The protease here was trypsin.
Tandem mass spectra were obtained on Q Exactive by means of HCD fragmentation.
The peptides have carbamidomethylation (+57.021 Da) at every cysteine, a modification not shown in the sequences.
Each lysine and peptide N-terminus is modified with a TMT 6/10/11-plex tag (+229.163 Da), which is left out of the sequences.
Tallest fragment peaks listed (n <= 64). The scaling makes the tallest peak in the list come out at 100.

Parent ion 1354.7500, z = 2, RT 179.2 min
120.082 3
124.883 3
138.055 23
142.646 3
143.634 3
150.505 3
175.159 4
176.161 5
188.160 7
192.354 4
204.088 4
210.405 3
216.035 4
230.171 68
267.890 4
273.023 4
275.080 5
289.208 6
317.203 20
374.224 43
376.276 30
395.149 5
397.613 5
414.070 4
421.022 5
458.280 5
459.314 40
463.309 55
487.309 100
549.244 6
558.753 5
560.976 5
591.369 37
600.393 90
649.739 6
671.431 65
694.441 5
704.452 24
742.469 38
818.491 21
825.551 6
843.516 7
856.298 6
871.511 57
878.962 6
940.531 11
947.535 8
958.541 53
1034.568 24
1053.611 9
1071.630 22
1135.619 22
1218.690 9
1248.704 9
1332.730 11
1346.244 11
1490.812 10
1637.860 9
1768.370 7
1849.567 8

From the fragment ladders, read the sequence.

Since the precursor at m/z 1354.7500 has charge 2+, its neutral mass is 2707.485 Da.

y series, reading in from the C-terminus, initial value water plus a proton (19.018):
y1 376.276: +357.258 = K(+229.16)
y2 463.309: +87.033 = S
y3 591.369: +128.060 = Q
y4 704.452: +113.083 = L/I
y5 818.491: +114.039 = N
y6 947.535: +129.044 = E
y7 1034.568: +87.033 = S
y8 1135.619: +101.051 = T
y9 1248.704: +113.085 = L/I
y11 1490.812: +242.108 = possibly E + L/I, or N + Q (order not shown)
Gap between the last y ion and the whole peptide (MH+): 1217.68 = an unassigned stretch

The b-ion series, read from the N-terminus, with a start of 1.007 (one proton):
b1 317.203: +316.196 = S with the terminal +229.16
b2 374.224: +57.021 = G
b3 487.309: +113.085 = L/I
b4 600.393: +113.084 = L/I
b5 671.431: +71.038 = A
b6 742.469: +71.038 = A
b7 871.511: +129.042 = E
b8 958.541: +87.030 = S
b9 1071.630: +113.089 = L/I
b10 1218.690: +147.060 = F
b11 1332.730: +114.040 = N

The complement of y 1248.704 lies 128.07 from b 1332.730: Q

The assignment is SGILAAESIFNQLTSENLQSK, and calculation gives its mass as 2707.480 Da. Note that the steps do not separate L from I.

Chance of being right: 0.99
Ion assignments: Imm-F (120.082); whole tag (230.171); a1 (289.208); b1 (317.203); b2 (374.224); y1 (376.276); a3 (459.314); y2 (463.309); b3 (487.309); y3 (591.369); b4 (600.393); b5 (671.431); y4 (704.452); b6 (742.469); y5 (818.491); a7 (843.516); b7 (871.511); b8-H2O (940.531); y6 (947.535); b8 (958.541); y7 (1034.568); b9-H2O (1053.611); b9 (1071.630); y8 (1135.619); b10 (1218.690); y9 (1248.704); b11 (1332.730); precursor-NH3++ (1346.244); y11 (1490.812); y12 (1637.860)